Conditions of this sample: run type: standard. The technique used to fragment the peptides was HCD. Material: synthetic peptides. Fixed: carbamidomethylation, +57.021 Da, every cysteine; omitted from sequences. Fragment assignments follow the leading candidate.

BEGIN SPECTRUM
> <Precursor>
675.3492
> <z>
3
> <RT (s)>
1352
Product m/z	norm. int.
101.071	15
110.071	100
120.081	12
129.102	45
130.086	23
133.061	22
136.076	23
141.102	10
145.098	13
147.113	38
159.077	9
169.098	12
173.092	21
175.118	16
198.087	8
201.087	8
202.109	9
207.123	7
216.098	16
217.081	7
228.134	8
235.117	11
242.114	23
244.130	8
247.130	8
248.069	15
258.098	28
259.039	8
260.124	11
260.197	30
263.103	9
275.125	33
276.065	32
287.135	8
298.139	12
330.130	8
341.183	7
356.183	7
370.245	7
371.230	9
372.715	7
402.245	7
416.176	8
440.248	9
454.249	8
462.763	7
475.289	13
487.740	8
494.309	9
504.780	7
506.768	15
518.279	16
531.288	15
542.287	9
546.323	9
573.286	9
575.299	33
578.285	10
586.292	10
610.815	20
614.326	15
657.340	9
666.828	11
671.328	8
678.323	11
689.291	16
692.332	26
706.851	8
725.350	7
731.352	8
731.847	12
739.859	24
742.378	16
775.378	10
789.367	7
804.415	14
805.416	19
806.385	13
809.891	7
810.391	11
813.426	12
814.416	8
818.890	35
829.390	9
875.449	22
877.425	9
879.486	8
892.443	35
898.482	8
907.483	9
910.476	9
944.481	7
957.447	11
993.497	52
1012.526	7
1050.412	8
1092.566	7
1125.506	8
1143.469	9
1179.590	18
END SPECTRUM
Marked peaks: 101.07: Imm-Q, 110.07: Imm-H, 129.10: y1-H2O, 130.09: y1-NH3, 136.08: Imm-Y, 147.11: y1, 247.13: a2, 260.20: y2, 275.13: b2, 287.14: int. ASQ, 330.13: int. AEE, 356.18: b3-H2O, 370.25: y3-H2O, 371.23: y3-NH3, 372.72: b6++, 416.18: int. EASQ, 454.25: b7++, 475.29: y4, 518.28: b8++, 546.32: y5, 575.30: b9++, 610.82: b10++, 666.83: b11-NH3++, 731.35: b12-NH3++, 731.85: b12-NH3++ isotope, 739.86: b12++, 775.38: b13++, 804.42: y7, 809.89: b14-H2O++, 810.39: b14-NH3++, 818.89: b14++, 875.45: y8, 907.48: b7, 1012.53: p++
Candidate: HHVRLTYQNAEEASQIK (confident, 99%)
Modifications: none
Error: +1.1 ppm
Bond coverage: 11 of 16
Precursor neutral mass: 2023.026 Da
Order taken from the database: V3-T6